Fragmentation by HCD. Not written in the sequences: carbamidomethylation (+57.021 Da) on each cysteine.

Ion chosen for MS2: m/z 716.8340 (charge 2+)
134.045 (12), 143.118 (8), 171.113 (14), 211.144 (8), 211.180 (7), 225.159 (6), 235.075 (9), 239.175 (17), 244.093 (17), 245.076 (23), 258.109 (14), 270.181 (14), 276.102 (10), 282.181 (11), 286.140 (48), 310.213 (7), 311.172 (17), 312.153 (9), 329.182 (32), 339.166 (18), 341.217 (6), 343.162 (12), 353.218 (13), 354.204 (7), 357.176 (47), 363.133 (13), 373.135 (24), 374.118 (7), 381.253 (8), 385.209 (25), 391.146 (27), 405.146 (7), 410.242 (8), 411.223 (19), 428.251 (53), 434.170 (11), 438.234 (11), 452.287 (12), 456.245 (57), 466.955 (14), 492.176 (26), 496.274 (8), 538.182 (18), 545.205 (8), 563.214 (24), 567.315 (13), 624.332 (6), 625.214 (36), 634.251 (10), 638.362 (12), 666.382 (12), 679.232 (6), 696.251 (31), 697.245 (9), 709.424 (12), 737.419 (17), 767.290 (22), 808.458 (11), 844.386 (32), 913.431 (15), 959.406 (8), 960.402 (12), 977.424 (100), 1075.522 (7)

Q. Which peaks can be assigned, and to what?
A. 134.045 [y1 +D] | 391.146 [y3 +QE] | 538.182 [y4 +M(ox)] | 625.214 [y5 +S] | 696.251 [y6 +A] | 767.290 [y7 +A] | 977.424 [y9 +PL] | 171.113 [b2 +VA] | 286.140 [b3 +D] | 343.162 [b4 +G] | 456.245 [b5 +L] | 666.382 [b7 +PL] | 737.419 [b8 +A] | 808.458 [b9 +A] | 245.076 [y2-H2O] | 373.135 [y3-H2O] | 374.118 [y3-NH3] | 913.431 [y9-CH4SO] | 959.406 [y9-H2O] | 960.402 [y9-NH3] | 438.234 [b5-H2O] | 143.118 [a2] | 428.251 [a5] | 709.424 [a8] | 211.144 [internal-LP] | 235.075 [internal-SM(ox)] | 244.093 [internal-ADG] | 258.109 [internal-QE] | 276.102 [internal-M(ox)Q] | 282.181 [internal-PLA] | 353.218 [internal-PLAA] | 357.176 [internal-ADGL] | 363.133 [internal-SM(ox)Q] | 405.146 [internal-M(ox)QE] | 434.170 [internal-ASM(ox)Q] | 492.176 [internal-SM(ox)QE]

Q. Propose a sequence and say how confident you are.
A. VADGLPLAASM(ox)QED (prob. 0.99)